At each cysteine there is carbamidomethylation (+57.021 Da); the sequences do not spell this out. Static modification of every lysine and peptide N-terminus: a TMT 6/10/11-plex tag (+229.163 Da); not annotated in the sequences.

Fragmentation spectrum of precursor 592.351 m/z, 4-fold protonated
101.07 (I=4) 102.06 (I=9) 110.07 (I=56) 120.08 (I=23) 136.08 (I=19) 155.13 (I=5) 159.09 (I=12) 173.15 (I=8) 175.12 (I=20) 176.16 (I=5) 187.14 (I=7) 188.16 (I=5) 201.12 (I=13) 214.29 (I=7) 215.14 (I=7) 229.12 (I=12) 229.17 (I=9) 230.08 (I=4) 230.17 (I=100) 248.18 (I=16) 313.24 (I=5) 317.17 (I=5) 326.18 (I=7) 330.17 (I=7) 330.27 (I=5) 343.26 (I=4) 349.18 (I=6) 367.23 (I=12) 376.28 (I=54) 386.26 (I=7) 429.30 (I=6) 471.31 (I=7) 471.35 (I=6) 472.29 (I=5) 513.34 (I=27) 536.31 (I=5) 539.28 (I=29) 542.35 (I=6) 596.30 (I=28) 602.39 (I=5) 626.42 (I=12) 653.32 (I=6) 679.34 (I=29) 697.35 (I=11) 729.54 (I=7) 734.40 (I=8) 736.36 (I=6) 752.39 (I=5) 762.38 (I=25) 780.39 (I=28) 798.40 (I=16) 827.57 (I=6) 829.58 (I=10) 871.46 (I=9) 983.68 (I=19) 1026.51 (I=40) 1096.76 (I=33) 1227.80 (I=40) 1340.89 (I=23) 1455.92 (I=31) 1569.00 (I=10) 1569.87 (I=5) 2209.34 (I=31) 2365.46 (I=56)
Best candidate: HGDGTTLDIMLKLHK
Match confidence: 99%
Modified residues: only the fixed ones
Calculated monoisotopic mass: 2365.3760 Da
Cleavages seen: 13 of 14
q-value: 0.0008
Source protein: Puromycin-sensitive aminopeptidase (NPEPPS, P55786)
Order not fixed by the main ion series: G2-D3
Fragment assignments:
ion	m/z
imm. H	110.07
internal TL-CO	187.14
internal LD-CO	201.12
internal TL	215.14
internal LD	229.12
internal GDG	230.08
whole tag	230.17
internal TLD	330.17
b5²⁺	349.18
b1	367.23
y1	376.28
internal LK	471.35
y2	513.34
b3	539.28
b4	596.30
internal MLK	602.39
y3	626.42
b5-H2O	679.34
b5	697.35
b6-H2O	780.39
b6	798.40
y4	983.68
b8	1026.51
y5	1096.76
y6	1227.80
y7	1340.89
y8	1455.92
y9	1569.00

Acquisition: Species: Homo sapiens. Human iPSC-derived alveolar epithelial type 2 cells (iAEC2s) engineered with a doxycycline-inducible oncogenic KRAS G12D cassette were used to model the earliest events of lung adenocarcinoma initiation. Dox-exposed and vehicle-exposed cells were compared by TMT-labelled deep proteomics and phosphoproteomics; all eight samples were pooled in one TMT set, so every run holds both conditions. Sample conditions: strain: iPSC line with NKX2-1 GFP and SFTPC tdTomato reporters; material: iPSC-derived alveolar epithelial type 2 cells; genotype: doxycycline-inducible KRAS G12D in AAVS1; extract: whole proteome; tmt mix: doxycycline vs vehicle. Digestion protease: trypsin. Run on Q Exactive HF-X. Note that fragments of known charge are reported as if singly charged.